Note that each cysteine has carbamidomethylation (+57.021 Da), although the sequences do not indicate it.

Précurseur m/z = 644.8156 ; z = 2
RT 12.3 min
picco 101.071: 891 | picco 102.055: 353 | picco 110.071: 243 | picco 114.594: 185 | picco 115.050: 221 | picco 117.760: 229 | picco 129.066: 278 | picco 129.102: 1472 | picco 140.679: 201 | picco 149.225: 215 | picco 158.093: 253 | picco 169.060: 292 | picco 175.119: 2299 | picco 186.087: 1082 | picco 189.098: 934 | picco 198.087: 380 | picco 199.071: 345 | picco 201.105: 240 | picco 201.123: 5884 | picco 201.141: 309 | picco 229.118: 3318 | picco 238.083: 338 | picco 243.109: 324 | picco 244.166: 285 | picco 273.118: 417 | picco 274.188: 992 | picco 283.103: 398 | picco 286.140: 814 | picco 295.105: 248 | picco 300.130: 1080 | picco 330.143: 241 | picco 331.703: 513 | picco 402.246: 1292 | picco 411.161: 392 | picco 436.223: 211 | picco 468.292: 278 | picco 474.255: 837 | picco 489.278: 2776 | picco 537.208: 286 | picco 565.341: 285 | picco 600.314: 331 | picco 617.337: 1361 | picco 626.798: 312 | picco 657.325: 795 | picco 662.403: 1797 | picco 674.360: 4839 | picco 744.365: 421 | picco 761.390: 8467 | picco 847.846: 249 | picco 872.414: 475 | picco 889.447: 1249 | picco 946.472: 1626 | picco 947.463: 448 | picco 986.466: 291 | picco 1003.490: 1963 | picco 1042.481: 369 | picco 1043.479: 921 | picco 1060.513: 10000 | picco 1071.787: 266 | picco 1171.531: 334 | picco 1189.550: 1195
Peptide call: VEGGGQSGQSGAVR (prob. 99%)
Modifications: none
Elemental formula: C50H85N19O21
Theoretical neutral mass: 1287.6167 Da
Explained intensity: 82%
Cleavages seen: 12 of 13
Taxon: Mytilus edulis
Fragment assignments:
| m/z | ion |
|---|---|
| 1060.513 | y12 |
| 761.390 | y8 |
| 201.123 | a2 |
| 674.360 | y7 |
| 229.118 | b2 |
| 489.278 | y5 |
| 175.119 | y1 |
| 1003.490 | y11 |
| 946.472 | y10 |
| 617.337 | y6 |
| 402.246 | y4 |
| 889.447 | y9 |
| 1189.550 | y13 |
| 186.087 | internal GQ |
| 300.130 | internal GGGQ |
| 274.188 | y2 |
| 1043.479 | y12-NH3 |
| 101.071 | Q immonium |
| 286.140 | b3 |
| 657.325 | y7-NH3 |
| 872.414 | y9-NH3 |
| 744.365 | y8-NH3 |
| 273.118 | internal GQS |
| 102.055 | E immonium |
| 600.314 | y6-NH3 |
| 243.109 | internal GGQ |
| 986.466 | y11-NH3 |
| 129.066 | internal GA |
| 158.093 | y1-NH3 |
| 330.143 | internal GGQS |
| 115.050 | internal GG |
| 436.223 | y9-H2O²⁺ |

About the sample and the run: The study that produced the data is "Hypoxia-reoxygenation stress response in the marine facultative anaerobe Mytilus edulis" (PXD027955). The sample was prepared from Mytilus edulis. Cleaved with trypsin. Instrument | Q Exactive.